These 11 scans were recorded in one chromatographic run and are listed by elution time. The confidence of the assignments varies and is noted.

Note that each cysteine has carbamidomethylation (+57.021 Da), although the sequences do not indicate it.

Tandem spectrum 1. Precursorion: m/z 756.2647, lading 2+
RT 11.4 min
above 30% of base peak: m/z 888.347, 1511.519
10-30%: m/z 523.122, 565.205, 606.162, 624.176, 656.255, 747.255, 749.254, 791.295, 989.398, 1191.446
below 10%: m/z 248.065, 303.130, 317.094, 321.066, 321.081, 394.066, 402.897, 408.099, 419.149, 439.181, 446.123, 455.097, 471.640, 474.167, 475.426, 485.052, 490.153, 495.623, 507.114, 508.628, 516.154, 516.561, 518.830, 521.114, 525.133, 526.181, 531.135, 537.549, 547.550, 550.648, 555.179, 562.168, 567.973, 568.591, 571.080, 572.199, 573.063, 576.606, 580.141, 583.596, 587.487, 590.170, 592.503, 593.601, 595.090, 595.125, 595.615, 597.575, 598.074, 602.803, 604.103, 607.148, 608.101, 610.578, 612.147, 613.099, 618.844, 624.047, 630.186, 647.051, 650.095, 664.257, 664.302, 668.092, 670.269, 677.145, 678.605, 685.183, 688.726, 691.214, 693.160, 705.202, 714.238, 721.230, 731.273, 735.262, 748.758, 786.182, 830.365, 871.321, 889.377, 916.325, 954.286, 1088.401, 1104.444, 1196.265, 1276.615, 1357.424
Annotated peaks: b2 = 321.066; b3 = 408.099; internal PPED = 439.181; b4 = 523.122; y4 = 565.205; b5-H2O = 606.162; b5 = 624.176; internal PPEDCD = 714.238; b6 = 721.230; precursor-H2O 2+ = 747.255; y6 = 791.295; y7-NH3 = 871.321; y7 = 888.347; y8 = 989.398; y9 = 1104.444; y10 = 1191.446; precursor = 1511.519
Best hit: CCSDTPPEDCDR
Probability: 0.99
Measured neutral mass: 1510.515 Da

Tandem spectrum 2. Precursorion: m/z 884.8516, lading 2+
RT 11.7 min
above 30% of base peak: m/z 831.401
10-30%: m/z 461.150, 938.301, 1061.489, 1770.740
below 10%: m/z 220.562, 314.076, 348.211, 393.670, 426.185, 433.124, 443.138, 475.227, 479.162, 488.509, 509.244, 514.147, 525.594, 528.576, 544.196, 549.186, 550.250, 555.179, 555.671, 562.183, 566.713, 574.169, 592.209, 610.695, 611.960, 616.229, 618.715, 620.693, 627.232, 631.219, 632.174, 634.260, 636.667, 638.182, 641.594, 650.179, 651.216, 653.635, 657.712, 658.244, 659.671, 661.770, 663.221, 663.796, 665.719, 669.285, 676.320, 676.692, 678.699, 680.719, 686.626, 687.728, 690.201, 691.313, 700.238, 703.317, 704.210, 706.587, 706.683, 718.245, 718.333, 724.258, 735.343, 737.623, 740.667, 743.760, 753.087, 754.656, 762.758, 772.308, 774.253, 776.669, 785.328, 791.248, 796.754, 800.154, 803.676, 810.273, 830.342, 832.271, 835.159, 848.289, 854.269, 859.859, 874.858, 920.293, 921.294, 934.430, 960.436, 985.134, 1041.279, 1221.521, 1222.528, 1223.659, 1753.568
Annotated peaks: b4-H2O = 443.138; b4 = 461.150; b6-H2O = 690.201; b7-H2O = 791.248; y7 = 831.401; b8-H2O = 920.293; b8 = 938.301; y8 = 960.436; y9 = 1061.489; y10 = 1221.521; y10 M+1 = 1222.528
Best hit: SDEESCTEPPQCTTK
Probability: 0.90
Measured neutral mass: 1767.689 Da

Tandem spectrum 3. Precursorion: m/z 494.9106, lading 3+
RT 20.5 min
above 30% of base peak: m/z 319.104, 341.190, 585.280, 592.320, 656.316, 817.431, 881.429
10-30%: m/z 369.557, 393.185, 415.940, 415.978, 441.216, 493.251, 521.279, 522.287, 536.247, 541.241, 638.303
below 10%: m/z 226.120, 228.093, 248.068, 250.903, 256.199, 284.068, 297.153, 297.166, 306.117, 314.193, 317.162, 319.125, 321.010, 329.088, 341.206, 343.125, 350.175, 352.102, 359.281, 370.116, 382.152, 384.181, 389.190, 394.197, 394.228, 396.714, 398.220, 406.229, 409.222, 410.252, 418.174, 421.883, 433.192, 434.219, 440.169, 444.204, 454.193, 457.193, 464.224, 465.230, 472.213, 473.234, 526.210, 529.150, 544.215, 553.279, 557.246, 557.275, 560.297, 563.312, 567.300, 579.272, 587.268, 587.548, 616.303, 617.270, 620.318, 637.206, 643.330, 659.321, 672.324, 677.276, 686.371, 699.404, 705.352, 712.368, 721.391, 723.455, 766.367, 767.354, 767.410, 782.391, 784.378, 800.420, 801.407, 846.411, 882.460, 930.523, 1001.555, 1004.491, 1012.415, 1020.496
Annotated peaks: internal PQA = 297.153; internal SCA = 319.104; y3 = 341.190; internal PM[Oxidation]H = 382.152; y7-NH3 2+ = 384.181; b4 = 418.174; y8 2+ = 441.216; y5-CH4SO = 521.279; internal PQAPM[Oxidation] = 541.241; y5 = 585.280; y6-CH4SO = 592.320; y6 = 656.316; y7-NH3 = 767.354; y7 = 784.378; y8-CH4SO = 817.431; y8 = 881.429; y10-CH4SO = 1001.555
Best hit: AVSCALPQAPM[Oxidation]HGK
Probability: 0.90
Measured neutral mass: 1481.710 Da

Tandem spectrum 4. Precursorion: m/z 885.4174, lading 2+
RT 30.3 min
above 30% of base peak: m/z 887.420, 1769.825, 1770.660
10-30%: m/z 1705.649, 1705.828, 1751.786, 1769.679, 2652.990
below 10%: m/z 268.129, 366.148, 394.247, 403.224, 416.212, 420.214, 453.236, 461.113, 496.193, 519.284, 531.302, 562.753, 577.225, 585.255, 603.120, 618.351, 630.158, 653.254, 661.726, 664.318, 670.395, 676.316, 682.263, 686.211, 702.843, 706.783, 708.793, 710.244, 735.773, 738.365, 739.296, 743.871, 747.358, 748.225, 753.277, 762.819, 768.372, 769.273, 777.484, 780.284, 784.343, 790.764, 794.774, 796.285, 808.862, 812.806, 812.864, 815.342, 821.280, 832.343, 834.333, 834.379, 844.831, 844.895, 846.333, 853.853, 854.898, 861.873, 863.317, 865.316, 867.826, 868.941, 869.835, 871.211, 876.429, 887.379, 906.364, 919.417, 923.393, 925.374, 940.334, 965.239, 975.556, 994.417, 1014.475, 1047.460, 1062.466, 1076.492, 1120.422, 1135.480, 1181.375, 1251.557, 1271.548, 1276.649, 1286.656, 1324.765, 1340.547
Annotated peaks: b3 = 366.148; y4 = 420.214; y5 = 519.284; y6 = 618.351; y13 2+ = 702.843; y14 2+ = 738.365; b7 = 796.285; precursor-H2O 2+ = 876.429; b8-H2O = 906.364; b10-NH3 = 1135.480; b11 = 1251.557; precursor = 1769.825
Best hit: M[Oxidation]FAEGEDKEVVVSDAK
Probability: 0.90
Measured neutral mass: 1768.820 Da

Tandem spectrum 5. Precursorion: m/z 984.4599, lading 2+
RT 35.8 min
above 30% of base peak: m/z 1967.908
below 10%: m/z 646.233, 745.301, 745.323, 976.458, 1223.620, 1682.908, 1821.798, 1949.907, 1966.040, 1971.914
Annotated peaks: b6 = 646.233; b7 = 745.301; y11 = 1223.620; b17 = 1821.798; precursor = 1967.908
Best hit: GKDDDDVPDFLSHSHGVK
Probability: 0.60
Measured neutral mass: 1966.905 Da

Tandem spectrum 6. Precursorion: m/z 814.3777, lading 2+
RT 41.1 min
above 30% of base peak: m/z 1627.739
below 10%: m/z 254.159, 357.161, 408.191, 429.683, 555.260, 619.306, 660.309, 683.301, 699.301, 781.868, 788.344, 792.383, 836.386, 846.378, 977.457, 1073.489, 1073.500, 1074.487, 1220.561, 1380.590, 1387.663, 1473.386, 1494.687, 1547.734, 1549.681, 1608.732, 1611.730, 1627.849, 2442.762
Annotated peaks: b2 = 254.159; y3 = 408.191; y4 = 555.260; b6 = 660.309; y7-NH3 = 836.386; b8 = 846.378; b10 = 1073.500; b11 = 1220.561; b12 = 1380.590
Best hit: RPGSFDDAVQFCTK
Probability: 0.90
Measured neutral mass: 1626.741 Da

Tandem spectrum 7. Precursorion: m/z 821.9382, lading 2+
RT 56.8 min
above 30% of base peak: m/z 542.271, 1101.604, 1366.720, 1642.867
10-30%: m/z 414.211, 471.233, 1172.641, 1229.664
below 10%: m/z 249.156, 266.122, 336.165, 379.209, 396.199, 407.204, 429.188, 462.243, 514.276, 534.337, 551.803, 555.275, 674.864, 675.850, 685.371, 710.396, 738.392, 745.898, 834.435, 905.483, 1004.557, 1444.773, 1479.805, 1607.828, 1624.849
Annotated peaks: a2 = 249.156; internal HGA = 266.122; internal IHGA = 379.209; b3-H2O = 396.199; b3 = 414.211; b9 2+ = 462.243; b4 = 471.233; a5 = 514.276; y4 = 534.337; b5 = 542.271; b11 2+ = 555.275; y13-H2O 2+ = 674.864; a7 = 710.396; b7 = 738.392; y7 = 834.435; y8 = 905.483; y9 = 1004.557; y10 = 1101.604; y11 = 1172.641; y12 = 1229.664; y13 = 1366.720; y14 = 1479.805; precursor = 1642.867
Best hit: YIHGAPVANADVFLR
Probability: 0.99
Measured neutral mass: 1641.862 Da

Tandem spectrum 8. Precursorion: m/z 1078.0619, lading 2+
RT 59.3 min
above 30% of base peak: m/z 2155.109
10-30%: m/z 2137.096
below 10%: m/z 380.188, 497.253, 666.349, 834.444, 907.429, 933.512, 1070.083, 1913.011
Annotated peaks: b3 = 380.188; y6 = 666.349; y8 = 834.444; b8 = 907.429; y9 = 933.512; y18 = 1913.011; precursor = 2155.109
Best hit: ELHLDNNALTTVPAGLPDHK
Probability: 0.90
Measured neutral mass: 2154.109 Da

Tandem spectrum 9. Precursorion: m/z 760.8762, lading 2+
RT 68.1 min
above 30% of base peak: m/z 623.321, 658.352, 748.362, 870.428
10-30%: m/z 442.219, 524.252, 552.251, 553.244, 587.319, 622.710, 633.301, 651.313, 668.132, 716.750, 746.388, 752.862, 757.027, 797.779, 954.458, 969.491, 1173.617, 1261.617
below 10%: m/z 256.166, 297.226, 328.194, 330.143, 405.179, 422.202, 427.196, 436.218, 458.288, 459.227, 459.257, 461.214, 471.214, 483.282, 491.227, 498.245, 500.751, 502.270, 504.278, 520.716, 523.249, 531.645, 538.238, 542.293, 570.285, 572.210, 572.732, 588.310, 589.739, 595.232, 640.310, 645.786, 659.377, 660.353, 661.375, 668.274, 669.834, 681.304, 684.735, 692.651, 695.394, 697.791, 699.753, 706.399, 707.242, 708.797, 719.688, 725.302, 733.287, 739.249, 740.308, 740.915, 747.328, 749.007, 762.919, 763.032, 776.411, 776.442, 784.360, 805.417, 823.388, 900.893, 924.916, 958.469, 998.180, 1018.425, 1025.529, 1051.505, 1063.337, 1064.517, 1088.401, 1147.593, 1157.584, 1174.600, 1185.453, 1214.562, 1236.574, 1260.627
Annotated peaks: y3-NH3 = 328.194; b3-H2O = 330.143; b4 = 405.179; a5 = 524.252; b5 = 552.251; b6-CH4SO = 587.319; a6 = 623.321; b6-H2O = 633.301; b6 = 651.313; y6 = 658.352; b7 = 748.362; y8 = 870.428; y9 = 969.491; y12 = 1260.627
Best hit: M[Oxidation]LSGFVPDPESLGR
Probability: 0.90
Measured neutral mass: 1519.738 Da

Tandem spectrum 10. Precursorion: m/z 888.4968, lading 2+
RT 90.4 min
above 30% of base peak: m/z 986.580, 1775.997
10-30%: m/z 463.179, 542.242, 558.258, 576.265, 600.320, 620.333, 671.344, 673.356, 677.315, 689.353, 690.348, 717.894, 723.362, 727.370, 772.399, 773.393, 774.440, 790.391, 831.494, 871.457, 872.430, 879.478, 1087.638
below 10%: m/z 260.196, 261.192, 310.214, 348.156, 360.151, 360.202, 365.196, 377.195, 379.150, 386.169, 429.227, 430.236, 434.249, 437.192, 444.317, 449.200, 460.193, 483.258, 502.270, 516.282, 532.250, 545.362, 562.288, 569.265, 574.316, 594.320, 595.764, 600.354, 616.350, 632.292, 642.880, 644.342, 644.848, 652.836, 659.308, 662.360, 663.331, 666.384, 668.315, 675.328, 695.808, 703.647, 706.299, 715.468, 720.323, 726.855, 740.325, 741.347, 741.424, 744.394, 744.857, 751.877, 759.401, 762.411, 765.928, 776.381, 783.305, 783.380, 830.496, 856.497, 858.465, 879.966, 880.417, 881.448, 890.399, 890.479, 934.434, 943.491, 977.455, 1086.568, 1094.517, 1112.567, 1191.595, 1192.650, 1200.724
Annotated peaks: y2 = 260.196; internal LSM[Oxidation] = 348.156; b4 = 429.227; y4 = 444.317; y5 = 545.362; b5-H2O = 558.258; b5 = 576.265; b6-H2O = 671.344; b6 = 689.353; y7 = 715.468; y14 2+ = 717.894; y15-NH3 2+ = 765.928; b7-H2O = 772.399; y15 2+ = 774.440; b7 = 790.391; y8 = 830.496; precursor-CH4SO 2+ = 856.497; b8-H2O = 871.457; precursor-H2O 2+ = 879.478; precursor-NH3 2+ = 879.966; y10 = 986.580; y11 = 1087.638; y12 = 1200.724
Best hit: IDLSM[Oxidation]LTVGDGLTLAIK
Probability: 0.99
Measured neutral mass: 1774.979 Da

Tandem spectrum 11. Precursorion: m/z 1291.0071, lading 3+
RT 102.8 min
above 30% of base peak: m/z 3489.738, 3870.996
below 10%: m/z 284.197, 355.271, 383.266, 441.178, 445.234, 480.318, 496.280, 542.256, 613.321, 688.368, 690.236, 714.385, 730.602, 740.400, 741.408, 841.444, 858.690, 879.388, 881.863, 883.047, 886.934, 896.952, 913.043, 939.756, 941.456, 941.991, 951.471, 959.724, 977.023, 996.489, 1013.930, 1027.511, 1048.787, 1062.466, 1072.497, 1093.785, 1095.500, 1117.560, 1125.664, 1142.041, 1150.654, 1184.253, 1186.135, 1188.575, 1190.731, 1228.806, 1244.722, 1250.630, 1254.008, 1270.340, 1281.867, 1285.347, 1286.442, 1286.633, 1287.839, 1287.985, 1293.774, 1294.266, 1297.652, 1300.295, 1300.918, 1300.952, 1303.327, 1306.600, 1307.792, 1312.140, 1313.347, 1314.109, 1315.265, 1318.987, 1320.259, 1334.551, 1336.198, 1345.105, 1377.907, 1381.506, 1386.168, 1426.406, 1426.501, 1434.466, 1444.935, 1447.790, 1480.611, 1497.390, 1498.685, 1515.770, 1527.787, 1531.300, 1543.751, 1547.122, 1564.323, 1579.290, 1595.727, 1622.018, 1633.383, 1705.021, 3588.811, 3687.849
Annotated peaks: b3 = 284.197; a4 = 355.271; b4 = 383.266; b5 = 480.318; b7 = 740.400; b8 = 841.444; y9-H2O = 1072.497; b11 = 1150.654; precursor-NH3 3+ = 1285.347; y27 2+ = 1515.770; precursor = 3870.996
Best hit: LAVVPEMTPLVQVLVYSM[Oxidation]LPSEAIIAHSMNFPTEK
Probability: 0.50
Other candidates: LAVVPEMTPLVQVLVYSMLPSEAIIAHSM[Oxidation]NFPTEK (0.10)
Measured neutral mass: 3869.999 Da

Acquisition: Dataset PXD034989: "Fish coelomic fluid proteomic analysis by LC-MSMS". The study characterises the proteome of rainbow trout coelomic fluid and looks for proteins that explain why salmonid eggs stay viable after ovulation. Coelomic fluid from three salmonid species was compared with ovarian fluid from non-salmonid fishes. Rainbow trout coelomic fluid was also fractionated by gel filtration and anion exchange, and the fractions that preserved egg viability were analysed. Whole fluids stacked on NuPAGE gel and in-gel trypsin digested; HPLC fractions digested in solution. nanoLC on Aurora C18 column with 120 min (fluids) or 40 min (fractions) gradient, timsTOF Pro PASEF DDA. enzyme=trypsin. Data were collected on timsTOF Pro.